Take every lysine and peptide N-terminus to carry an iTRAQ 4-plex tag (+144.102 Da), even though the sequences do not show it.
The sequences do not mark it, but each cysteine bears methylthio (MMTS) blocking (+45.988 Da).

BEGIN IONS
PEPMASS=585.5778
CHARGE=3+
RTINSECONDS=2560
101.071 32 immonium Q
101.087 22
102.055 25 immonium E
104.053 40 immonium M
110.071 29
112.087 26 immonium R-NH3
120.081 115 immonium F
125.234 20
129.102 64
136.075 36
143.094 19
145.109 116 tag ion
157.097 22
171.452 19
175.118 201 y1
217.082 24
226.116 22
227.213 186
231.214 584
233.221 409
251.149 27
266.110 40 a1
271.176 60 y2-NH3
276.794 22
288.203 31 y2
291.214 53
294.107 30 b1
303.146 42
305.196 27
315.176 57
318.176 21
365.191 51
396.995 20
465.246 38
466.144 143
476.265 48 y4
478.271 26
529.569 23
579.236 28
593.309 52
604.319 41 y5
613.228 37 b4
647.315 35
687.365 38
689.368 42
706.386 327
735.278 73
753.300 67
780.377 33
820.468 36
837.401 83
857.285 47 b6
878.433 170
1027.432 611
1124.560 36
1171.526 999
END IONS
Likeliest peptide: CTAM[+15.9949]EDFM[+15.9949]QGMLR (fairly high, 90%)
Molecular formula: C67[13C]3H115N18[15N]O23S5
Calculated mass: 1753.7088 Da
Mass error: +1.6 ppm
Matched intensity: 16%
Bond coverage: 7 of 12
Organism: Triticum aestivum
Probable second peptide in the scan: CGDLSSMLR (2+, m/z 586.27): b4 579.236, y5 593.309, y6 706.386, b6 753.300, y8 878.433

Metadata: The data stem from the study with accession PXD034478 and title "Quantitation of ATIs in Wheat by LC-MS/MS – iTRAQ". Species listed for the study: Triticum aestivum and Triticum turgidum subsp. durum. Recorded for this sample: material: wholemeal flour (grain); extract: total extractable protein (50% 1-propanol, Tris-HCl, DTT), tryptic peptides; itraq mix: control cultivar (114, 116) and ATI-silenced line (115, 117). For digestion, trypsin was used. For these measurements the instrument was Q Exactive HF.